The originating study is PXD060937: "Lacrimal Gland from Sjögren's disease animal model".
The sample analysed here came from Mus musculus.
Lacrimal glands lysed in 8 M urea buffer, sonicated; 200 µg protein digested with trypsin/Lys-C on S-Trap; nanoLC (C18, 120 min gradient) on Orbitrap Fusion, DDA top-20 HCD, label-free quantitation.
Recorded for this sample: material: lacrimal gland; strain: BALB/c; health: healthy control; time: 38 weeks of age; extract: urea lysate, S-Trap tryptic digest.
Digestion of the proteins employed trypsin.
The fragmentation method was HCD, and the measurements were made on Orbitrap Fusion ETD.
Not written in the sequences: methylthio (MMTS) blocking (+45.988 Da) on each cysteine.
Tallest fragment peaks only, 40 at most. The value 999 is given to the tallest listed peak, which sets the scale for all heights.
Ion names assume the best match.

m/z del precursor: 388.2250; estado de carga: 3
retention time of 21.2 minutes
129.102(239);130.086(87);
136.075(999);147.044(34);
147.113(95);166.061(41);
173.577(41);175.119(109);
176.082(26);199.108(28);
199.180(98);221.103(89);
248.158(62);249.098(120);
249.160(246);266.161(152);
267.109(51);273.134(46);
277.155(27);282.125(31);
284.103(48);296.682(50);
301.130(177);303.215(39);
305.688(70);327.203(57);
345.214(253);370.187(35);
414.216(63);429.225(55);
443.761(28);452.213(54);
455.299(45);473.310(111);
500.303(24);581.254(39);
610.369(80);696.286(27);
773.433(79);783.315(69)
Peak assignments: 147.113 = y(1) | 248.158 = y(2) | 345.214 = y(3) | 473.310 = y(4) | 610.369 = y(5) | 305.688 = y(5)++ | 773.433 = y(6) | 443.761 = y(7)++ | 500.303 = y(8)++ | 277.155 = b(2) | 129.102 = y(1)-H2O | 130.086 = y(1)-NH3 | 327.203 = y(3)-H2O | 455.299 = y(4)-H2O | 296.682 = y(5)-H2O++ | 249.160 = a(2) | 199.108 = internal PT | 266.161 = internal HK | 273.134 = internal YH-CO | 301.130 = internal YH | 414.216 = internal LYH | 429.225 = internal YHK | 136.075 = immonium Y
Interpretation: YLLYHKPTK
P(correct): 0.99
Chemical formula: C57H87N13O13 | Calculated mass: 1161.6546 Da | Bonds covered: 8 of 8 | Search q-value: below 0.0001 | Protein match: Histo-blood group ABO system transferase (Abo, P38649) | Protein positions: 288-296 | Organism: Mus musculus | Observed mass: 1161.653 Da | Order not fixed by the main ion series: none